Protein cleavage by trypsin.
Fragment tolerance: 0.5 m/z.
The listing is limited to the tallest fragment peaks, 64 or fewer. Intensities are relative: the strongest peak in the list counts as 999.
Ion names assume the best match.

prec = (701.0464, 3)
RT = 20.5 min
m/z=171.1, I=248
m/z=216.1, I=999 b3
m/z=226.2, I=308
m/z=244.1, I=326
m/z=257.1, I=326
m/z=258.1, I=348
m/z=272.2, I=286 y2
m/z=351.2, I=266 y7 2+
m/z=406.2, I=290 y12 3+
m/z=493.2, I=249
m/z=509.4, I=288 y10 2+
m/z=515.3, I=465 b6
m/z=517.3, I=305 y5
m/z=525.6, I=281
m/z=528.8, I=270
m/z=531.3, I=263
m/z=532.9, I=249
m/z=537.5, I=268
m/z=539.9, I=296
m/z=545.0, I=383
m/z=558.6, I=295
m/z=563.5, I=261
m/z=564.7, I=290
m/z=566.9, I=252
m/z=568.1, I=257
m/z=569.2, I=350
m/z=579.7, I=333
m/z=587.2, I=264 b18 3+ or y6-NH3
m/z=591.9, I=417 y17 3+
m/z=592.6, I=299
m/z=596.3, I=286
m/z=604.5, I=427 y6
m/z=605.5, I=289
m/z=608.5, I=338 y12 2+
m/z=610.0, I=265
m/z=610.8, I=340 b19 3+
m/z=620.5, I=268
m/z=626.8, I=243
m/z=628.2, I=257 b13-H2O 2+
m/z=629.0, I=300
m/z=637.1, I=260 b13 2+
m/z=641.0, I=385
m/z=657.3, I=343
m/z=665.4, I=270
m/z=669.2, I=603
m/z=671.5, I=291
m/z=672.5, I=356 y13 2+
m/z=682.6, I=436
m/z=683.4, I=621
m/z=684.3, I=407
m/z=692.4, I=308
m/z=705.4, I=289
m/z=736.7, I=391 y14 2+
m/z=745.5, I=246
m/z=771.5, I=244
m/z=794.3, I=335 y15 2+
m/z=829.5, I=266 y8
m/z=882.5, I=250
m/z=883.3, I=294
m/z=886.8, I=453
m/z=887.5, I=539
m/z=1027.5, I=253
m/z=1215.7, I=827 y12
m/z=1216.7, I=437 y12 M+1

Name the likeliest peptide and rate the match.
SGALSVDKKPTSTKPSSSAPR
Conf.: 99%
Close rivals: none found

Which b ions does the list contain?
b3, b6, b13 and b19.